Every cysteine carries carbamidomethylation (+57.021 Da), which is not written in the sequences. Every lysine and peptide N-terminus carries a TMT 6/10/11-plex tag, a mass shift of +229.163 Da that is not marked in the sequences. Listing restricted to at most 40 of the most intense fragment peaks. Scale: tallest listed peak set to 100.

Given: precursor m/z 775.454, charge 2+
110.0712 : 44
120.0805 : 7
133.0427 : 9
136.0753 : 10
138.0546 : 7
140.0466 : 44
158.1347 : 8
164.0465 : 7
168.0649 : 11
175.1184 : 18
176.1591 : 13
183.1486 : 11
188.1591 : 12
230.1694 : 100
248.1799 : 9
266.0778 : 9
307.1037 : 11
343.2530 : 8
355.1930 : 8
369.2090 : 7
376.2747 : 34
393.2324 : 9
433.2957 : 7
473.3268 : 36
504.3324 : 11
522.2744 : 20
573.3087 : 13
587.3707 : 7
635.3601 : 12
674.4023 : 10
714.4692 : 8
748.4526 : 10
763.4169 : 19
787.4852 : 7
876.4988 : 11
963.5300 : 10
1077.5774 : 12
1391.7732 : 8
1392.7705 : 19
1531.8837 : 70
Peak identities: 376.2747 -> y(1) +K | 473.3268 -> y(2) +P | 587.3707 -> y(3) +N | 674.4023 -> y(4) +S | 787.4852 -> y(5) +L | 393.2324 -> b(1) +Y | 522.2744 -> b(2) +E | 635.3601 -> b(3) +L | 763.4169 -> b(4) +Q | 876.4988 -> b(5) +L | 963.5300 -> b(6) +S | 1077.5774 -> b(7) +N | 136.0753 -> Imm-Y | 230.1694 -> cleaved tag
Putative peptide: YELQLSNPK 99%
Chemical formula: C65[13C]8H118N14[15N]2O20; Monoisotopic mass: 1548.8917 Da; Intensity explained: 43%; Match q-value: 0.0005

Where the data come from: The specimen is from Nematostella vectensis. The sample: material: decellularized mesoglea (extracellular matrix). Digest: trypsin. Run on Q Exactive.